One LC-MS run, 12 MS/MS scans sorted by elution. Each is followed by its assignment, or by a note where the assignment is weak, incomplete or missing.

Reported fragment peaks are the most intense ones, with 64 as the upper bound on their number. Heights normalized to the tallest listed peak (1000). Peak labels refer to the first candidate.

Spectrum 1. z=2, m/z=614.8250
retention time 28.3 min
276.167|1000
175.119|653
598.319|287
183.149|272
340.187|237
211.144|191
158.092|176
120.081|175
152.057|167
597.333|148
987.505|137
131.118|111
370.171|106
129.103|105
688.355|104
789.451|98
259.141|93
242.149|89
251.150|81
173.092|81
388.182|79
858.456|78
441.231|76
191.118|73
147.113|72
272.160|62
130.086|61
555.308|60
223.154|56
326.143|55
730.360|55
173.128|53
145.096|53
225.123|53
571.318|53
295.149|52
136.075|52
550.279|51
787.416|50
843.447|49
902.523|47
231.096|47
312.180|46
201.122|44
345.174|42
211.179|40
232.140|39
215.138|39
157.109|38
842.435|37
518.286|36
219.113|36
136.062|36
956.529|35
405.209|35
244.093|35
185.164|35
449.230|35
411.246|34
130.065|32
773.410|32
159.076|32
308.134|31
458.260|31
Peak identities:
  136.075 imm(Y)
  157.109 y1-H2O
  158.092 y1-NH3
  175.119 y1
  225.123 b2-NH3
  242.149 b2
  295.149 y2-NH3
  312.180 y2
  411.246 y3
  688.355 y5
  787.416 y6
  858.456 y7
  987.505 y8
Peptide call: LQEAVNYVHR
Estimated confidence: confident
Lower-ranked matches: none

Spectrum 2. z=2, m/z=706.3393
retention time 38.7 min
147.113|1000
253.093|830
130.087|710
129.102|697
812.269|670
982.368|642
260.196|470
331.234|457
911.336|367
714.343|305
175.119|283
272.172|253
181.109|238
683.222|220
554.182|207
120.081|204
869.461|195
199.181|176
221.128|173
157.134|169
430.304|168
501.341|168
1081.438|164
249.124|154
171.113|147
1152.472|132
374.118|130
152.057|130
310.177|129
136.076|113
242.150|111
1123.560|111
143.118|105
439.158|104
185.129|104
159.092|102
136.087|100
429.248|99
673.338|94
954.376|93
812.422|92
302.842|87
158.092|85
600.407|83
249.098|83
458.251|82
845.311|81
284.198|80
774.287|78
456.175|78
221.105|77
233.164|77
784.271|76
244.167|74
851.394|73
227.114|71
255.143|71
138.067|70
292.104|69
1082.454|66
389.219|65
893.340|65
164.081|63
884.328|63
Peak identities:
  129.102 y1-H2O
  130.087 y1-NH3
  143.118 internal-VA-CO
  147.113 y1
  157.134 internal-AL-CO
  171.113 internal-VA
  185.129 internal-AL
  242.150 internal-AVA
  253.093 b2
  260.196 y2
  284.198 internal-VAL
  292.104 b3-H2O
  331.234 y3
  374.118 internal-EDE
  430.304 y4
  439.158 b4
  456.175 b8++
  501.341 y5
  554.182 b5
  600.407 y6
  683.222 b6
  784.271 a7
  812.269 b7
  911.336 b8
  954.376 a9
  982.368 b9
  1081.438 b10
  1152.472 b11
Peptide call: HDGEDEEVAVALK
Estimated confidence: confident
Lower-ranked matches: none

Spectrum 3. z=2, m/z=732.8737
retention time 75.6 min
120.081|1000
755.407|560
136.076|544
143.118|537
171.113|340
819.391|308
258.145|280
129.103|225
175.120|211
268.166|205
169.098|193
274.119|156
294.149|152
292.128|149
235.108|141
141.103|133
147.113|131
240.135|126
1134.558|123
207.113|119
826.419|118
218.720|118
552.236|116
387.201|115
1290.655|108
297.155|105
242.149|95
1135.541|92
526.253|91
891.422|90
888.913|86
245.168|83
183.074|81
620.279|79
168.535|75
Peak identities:
  120.081 imm(F)
  129.103 y1-H2O
  143.118 a2
  147.113 y1
  171.113 b2
  240.135 internal-APA
  242.149 internal-GLA
  258.145 internal-SGL
  268.166 internal-PAV
  274.119 internal-FSG-H2O
  292.128 internal-FSG
  294.149 y2
  387.201 b4-H2O
  526.253 internal-PAVEE
  552.236 y4
  819.391 y7
Peptide call: AVFSGLAPAVEEM[Oxidation]K
Estimated confidence: probable
Lower-ranked matches: AVSFGLAPAVEEM[Oxidation]K (unlikely)
These differ by one swap of neighbours.

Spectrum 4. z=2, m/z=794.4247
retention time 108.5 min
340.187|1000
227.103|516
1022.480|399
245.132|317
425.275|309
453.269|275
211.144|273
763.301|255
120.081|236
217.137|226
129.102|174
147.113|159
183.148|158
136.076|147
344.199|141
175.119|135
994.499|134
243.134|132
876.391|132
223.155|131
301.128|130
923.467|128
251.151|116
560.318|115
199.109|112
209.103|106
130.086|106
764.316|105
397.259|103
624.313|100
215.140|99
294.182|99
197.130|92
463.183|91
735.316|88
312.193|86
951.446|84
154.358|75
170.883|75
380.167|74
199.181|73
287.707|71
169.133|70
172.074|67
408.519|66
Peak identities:
  129.102 y1-H2O
  130.086 y1-NH3
  136.076 imm(Y)
  147.113 y1
  183.148 a2
  211.144 b2
  312.193 a3
  340.187 b3
  397.259 y3
  425.275 a4
  453.269 b4
  463.183 internal-PYSD
  560.318 y4
  763.301 internal-PYSDYH
  1022.480 y8
Peptide call: LPELIPYSDYHIK
Estimated confidence: confident
Lower-ranked matches: none

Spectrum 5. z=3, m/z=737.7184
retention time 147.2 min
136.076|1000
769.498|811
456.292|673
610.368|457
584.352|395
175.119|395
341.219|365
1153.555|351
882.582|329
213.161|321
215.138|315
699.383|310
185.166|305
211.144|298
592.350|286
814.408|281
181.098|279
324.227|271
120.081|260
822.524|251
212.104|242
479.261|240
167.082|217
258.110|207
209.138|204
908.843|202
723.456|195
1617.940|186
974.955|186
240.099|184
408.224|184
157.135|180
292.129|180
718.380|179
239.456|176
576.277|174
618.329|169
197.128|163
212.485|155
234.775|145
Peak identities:
  136.076 imm(Y)
  175.119 y1
  292.129 b2
  341.219 internal-NLL
  456.292 y4
  584.352 y5
  699.383 y6
  814.408 y7
  1153.555 y10
Peptide call: YQNLLVVIDPNQDDQPALR
Estimated confidence: probable
Lower-ranked matches: none

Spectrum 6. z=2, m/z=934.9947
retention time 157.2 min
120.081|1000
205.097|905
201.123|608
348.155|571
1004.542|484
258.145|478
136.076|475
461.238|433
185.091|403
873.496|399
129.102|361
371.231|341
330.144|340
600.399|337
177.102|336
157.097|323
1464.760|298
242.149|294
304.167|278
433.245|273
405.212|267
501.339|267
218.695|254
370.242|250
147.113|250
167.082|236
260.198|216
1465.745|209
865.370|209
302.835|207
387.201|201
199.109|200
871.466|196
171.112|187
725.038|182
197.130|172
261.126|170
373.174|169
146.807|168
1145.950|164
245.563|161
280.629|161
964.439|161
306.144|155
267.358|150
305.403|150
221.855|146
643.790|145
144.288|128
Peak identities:
  120.081 imm(F)
  129.102 y1-H2O
  136.076 imm(Y)
  147.113 y1
  157.097 internal-GV
  167.082 internal-PS-H2O
  171.112 internal-TP-CO
  177.102 a2
  185.091 internal-PS
  199.109 internal-TP
  201.123 internal-VT
  205.097 b2
  242.149 internal-LQ
  258.145 internal-GVT
  260.198 y2
  304.167 b3
  330.144 internal-PSY-H2O
  348.155 internal-PSY
  370.242 y3-H2O
  371.231 y3-NH3
  373.174 internal-SADV
  387.201 b4-H2O
  405.212 b4
  461.238 internal-PSYL
  501.339 y4
  600.399 y5
  873.496 y8
  1004.542 y9
  1464.760 y13
Peptide call: FGVTPSYLMSADVLQIK
Estimated confidence: confident
Lower-ranked matches: none

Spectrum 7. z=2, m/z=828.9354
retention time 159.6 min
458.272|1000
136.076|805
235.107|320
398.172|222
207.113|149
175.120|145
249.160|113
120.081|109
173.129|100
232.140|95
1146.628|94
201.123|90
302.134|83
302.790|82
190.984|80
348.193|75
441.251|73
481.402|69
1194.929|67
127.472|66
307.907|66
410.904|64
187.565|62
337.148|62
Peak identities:
  120.081 imm(F)
  136.076 imm(Y)
  175.120 y1
  207.113 a2
  235.107 b2
  348.193 internal-AYI
  398.172 b3
  441.251 y4-NH3
  458.272 y4
  1146.628 y10
Peptide call: YAYIFDIVVDPSVR
Estimated confidence: probable
Lower-ranked matches: none

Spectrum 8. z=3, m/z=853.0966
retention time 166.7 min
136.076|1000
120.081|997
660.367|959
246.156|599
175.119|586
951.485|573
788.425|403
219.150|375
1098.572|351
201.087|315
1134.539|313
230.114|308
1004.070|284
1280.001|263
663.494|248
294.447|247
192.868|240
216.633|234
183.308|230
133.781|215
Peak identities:
  120.081 imm(F)
  136.076 imm(Y)
  175.119 y1
  201.087 b2
  230.114 internal-TQ
  660.367 y6
  788.425 y7
  951.485 y8
Peptide call: AETATILWGMGVTQFYQGVETVR
Estimated confidence: probable
Lower-ranked matches: none

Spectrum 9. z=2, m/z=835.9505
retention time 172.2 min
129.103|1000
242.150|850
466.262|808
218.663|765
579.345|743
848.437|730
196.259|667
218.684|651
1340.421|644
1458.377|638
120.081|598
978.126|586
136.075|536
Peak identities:
  129.103 y1-H2O
  136.075 imm(Y)
  466.262 b4
  579.345 b5
  848.437 y7
Peptide call: [Gln->pyro-Glu]-QLLQLMIHSLYSNK
Estimated confidence: possible
Lower-ranked matches: none

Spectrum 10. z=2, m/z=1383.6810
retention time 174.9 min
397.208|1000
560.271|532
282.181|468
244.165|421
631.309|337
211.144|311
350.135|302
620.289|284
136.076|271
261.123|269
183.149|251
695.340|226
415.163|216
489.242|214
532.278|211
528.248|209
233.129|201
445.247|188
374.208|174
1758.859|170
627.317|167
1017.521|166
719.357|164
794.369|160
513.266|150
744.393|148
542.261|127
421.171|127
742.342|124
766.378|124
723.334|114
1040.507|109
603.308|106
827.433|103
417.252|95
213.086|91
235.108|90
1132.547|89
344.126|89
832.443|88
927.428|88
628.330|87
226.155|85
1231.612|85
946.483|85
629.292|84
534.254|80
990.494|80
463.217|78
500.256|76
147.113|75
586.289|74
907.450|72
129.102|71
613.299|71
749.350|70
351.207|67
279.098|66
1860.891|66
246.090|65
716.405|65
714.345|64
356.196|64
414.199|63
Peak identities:
  129.102 y1-H2O
  136.076 imm(Y)
  147.113 y1
  226.155 y2-H2O
  233.129 a2
  244.165 y2
  261.123 b2
  282.181 internal-PLA
  344.126 internal-PDM
  350.135 internal-ADY
  356.196 b3-H2O
  374.208 b3
  397.208 internal-PLAD
  414.199 internal-DANL
  415.163 internal-PDMA
  417.252 a4
  421.171 internal-ADYA
  445.247 b4
  463.217 internal-LADY
  528.248 internal-PDMAI
  532.278 a5
  542.261 b5-H2O
  560.271 b5
  620.289 y5
  627.317 internal-PDMAIV
  631.309 internal-PLADYA
  695.340 a6
  719.357 y6
  723.334 b6
  766.378 a7
  794.369 b7
  832.443 y7
  907.450 b8
  946.483 y8
  990.494 b9-H2O
  1017.521 y9
  1132.547 y10
  1231.612 y11
  1758.859 y16
Peptide call: YPLADYALTPDMAIVDANLVMNMPK
Estimated confidence: confident
Lower-ranked matches: none

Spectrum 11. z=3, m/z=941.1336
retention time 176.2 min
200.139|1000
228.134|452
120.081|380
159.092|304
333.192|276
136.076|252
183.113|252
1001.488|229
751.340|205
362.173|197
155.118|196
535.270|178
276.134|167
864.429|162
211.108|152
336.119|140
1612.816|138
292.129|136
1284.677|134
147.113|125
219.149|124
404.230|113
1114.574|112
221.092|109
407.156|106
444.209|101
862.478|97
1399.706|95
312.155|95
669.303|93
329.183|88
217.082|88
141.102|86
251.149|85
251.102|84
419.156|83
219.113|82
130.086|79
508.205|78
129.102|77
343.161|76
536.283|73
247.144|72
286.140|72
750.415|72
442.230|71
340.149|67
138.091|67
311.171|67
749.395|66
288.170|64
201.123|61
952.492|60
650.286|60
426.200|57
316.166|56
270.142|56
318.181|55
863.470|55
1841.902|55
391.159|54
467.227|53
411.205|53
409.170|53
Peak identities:
  120.081 imm(F)
  129.102 y1-H2O
  130.086 y1-NH3
  136.076 imm(Y)
  147.113 y1
  159.092 imm(W)
  200.139 a2
  211.108 b2-NH3
  217.082 internal-TD
  219.113 internal-AF
  219.149 internal-FV-CO
  221.092 internal-YG
  228.134 b2
  247.144 internal-FV
  251.149 internal-LH
  276.134 internal-GAF
  286.140 internal-DLG
  292.129 internal-YGA
  311.171 b3-H2O
  312.155 b3-NH3
  316.166 y2-NH3
  318.181 internal-AFV
  329.183 b3
  333.192 y2
  336.119 internal-DYG
  343.161 internal-DLGG
  362.173 internal-FVD
  404.230 y3
  407.156 internal-DYGA
  426.200 b4-H2O
  444.209 b4
  467.227 internal-HITD
  535.270 y4
  751.340 y6
  864.429 y7
  1001.488 y8
  1114.574 y9
  1284.677 y11
  1399.706 y12
  1612.816 y15
Peptide call: NLTDYGAFVDLGGVDGLLHITDMAWK
Estimated confidence: confident
Lower-ranked matches: none

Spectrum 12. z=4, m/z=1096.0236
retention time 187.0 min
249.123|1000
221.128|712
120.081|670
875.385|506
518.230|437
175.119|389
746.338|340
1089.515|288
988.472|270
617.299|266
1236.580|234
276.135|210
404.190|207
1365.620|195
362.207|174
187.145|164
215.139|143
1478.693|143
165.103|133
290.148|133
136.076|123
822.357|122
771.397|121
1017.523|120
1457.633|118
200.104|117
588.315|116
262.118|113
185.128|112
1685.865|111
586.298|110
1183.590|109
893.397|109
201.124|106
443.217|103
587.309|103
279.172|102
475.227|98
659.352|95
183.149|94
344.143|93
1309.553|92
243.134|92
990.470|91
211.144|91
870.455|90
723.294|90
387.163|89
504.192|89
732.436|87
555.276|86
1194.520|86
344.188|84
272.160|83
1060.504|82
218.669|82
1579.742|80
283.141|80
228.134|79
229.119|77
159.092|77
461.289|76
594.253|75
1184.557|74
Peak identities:
  120.081 imm(F)
  175.119 y1
  183.149 internal-IP-CO
  187.145 internal-TL-CO
  200.104 internal-AQ
  201.124 internal-EV-CO
  211.144 internal-IP
  215.139 internal-TL
  221.128 a2
  229.119 internal-EV
  243.134 internal-LE
  249.123 b2
  262.118 internal-NF
  290.148 y2
  344.143 internal-DDL
  362.207 b3
  387.163 y3-NH3
  404.190 y3
  518.230 y4
  594.253 internal-PEETH
  617.299 y5
  723.294 internal-PEETHE
  746.338 y6
  875.385 y7
  988.472 y8
  1089.515 y9
  1236.580 y10
  1365.620 y11
  1478.693 y12
  1579.742 y13
Peptide call: TFIPEETHEVASDVNFASSVDDLVAQTLEFTIEEVNNDR
Estimated confidence: probable
Lower-ranked matches: none

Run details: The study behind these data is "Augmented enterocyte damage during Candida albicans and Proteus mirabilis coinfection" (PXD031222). The study covers Candida albicans and Proteus mirabilis HI4320. Experimental condition: strain: HI4320; medium: KBM cell culture medium; treatment: none (unconditioned medium); time: 5 h. Peptides were generated by digestion with trypsin. The instrument in this experiment was Q Exactive HF.